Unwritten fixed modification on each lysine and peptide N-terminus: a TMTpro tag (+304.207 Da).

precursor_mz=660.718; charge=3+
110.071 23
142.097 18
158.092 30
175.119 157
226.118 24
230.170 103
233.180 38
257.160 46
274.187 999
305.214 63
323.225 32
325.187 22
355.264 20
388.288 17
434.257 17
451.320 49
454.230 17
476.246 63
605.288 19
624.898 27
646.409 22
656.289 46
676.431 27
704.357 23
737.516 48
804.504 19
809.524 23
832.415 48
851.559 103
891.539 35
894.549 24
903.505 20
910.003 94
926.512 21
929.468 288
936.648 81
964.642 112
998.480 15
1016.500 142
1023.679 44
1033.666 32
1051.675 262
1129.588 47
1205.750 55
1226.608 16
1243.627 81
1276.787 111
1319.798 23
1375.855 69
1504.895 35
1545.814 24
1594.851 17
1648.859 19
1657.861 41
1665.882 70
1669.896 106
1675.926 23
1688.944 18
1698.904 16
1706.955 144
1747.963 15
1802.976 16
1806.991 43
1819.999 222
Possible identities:
* KNLSPGAVESDVR [0.99]
Modifications: only the fixed ones | Chemical formula: C73[13C]14H148N20[15N]4O27 | Calculated mass: 1979.1297 Da | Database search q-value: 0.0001 | Organism: Mus musculus | Precursor neutral mass: 1979.132 Da
Annotated peaks:
110.071 23 unknown
142.097 18 unknown
158.092 30 y1-17
175.119 157 y1
226.118 24 int PGA
230.170 103 unknown
233.180 38 unknown
257.160 46 y2-17
274.187 999 y2
305.214 63 tag ion
323.225 32 unknown
325.187 22 int PGAV
355.264 20 unknown
388.288 17 unknown
434.257 17 unknown
451.320 49 unknown
454.230 17 int PGAVE
476.246 63 y4
605.288 19 y5
624.898 27 unknown
646.409 22 unknown
656.289 46 unknown
676.431 27 unknown
704.357 23 y6
737.516 48 b1
804.504 19 unknown
809.524 23 unknown
832.415 48 y8
851.559 103 b2
891.539 35 unknown
894.549 24 unknown
903.505 20 unknown
910.003 94 unknown
926.512 21 unknown
929.468 288 y9
936.648 81 a3
964.642 112 b3
998.480 15 unknown
1016.500 142 y10
1023.679 44 a4
1033.666 32 b4-18
1051.675 262 b4
1129.588 47 y11
1205.750 55 b6
1226.608 16 y12-17
1243.627 81 y12
1276.787 111 b7
1319.798 23 unknown
1375.855 69 b8
1504.895 35 b9
1545.814 24 unknown
1594.851 17 unknown
1648.859 19 unknown
1657.861 41 unknown
1665.882 70 unknown
1669.896 106 unknown
1675.926 23 unknown
1688.944 18 b11-18
1698.904 16 unknown
1706.955 144 b11
1747.963 15 unknown
1802.976 16 unknown
1806.991 43 unknown
1819.999 222 unknown

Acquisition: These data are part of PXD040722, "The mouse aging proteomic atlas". Sample origin: Mus musculus. Recorded for this sample: strain: C57BL/6J; genotype: wild type; mixed in run: ages 6, 15, 24 and 30 months. Proteins were proteolysed with trypsin. The peptides were measured on Orbitrap Fusion Lumos.